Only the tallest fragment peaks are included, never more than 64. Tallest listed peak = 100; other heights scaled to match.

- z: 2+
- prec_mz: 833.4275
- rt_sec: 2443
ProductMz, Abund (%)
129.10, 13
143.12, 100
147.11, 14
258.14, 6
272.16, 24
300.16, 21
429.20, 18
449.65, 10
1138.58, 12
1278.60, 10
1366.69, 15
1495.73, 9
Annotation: 147.11 = y1+ +K | 1138.58 = y9+ | 1366.69 = y11+ +EV | 1495.73 = y12+ +E | 300.16 = b2+ +(cam)-LE | 429.20 = b3+ +E | 1278.60 = b10+ | 129.10 = y1-H2O+ | 258.14 = y2-NH3+ | 143.12 = a1+ | 272.16 = a2+
Peptide call: (cam)-LEEVNTYRTDLQK
Estimated confidence: 0.80
Close rivals: LE(cam)EVNTYRTDLQK 0.05; none of these 0.15
The peaks do not settle the modification site.
Protein's organism: Equus caballus

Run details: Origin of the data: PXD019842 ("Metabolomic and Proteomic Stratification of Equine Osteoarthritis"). Sample organism: Equus caballus. Digestion protease: trypsin. MS/MS acquired on Q Exactive.